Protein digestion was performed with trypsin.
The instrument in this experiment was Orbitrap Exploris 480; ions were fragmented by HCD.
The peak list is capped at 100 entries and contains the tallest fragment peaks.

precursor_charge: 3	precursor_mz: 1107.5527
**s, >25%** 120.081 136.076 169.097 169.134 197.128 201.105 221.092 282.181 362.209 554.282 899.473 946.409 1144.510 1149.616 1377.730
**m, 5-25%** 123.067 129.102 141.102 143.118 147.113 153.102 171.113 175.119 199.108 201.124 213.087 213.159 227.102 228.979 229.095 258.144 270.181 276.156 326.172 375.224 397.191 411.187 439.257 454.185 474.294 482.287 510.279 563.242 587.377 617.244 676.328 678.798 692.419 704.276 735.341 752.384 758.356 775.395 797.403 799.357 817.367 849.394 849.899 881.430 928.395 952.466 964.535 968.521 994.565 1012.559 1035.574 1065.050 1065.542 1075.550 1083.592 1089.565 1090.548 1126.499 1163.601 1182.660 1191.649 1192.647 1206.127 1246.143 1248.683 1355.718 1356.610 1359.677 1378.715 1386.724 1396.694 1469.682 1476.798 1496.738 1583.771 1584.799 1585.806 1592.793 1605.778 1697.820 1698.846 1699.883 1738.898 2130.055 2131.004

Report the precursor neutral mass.
From (m/z − 1.00728) × 3 we get 3319.636 Da.

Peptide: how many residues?
Peptide length = 30 residues.

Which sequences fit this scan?
MGHGAYSIEPTPDLIDFVEVNADYVLVVEK
Confidence: 99%

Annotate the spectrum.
{"120.081": "imm(F)", "129.102": "y1-H2O", "136.076": "imm(Y)", "147.113": "y1", "258.144": "y2-H2O", "276.156": "y2", "326.172": "int. PDL", "375.224": "y3", "411.187": "int. PTPD", "439.257": "int. PDLI", "454.185": "b5", "474.294": "y4", "554.282": "int. PDLID", "587.377": "y5", "678.798": "b13++", "704.276": "b7", "735.341": "b14++", "799.357": "b8-H2O", "817.367": "b8", "849.394": "b16++", "849.899": "b16++ 13C", "928.395": "b9-H2O", "946.409": "b9", "964.535": "y8", "1035.574": "y9", "1126.499": "b11-H2O", "1144.510": "b11", "1149.616": "y10", "1248.683": "y11", "1377.730": "y12", "1469.682": "b14", "1476.798": "y13", "1738.898": "y15"}

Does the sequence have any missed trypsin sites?
No.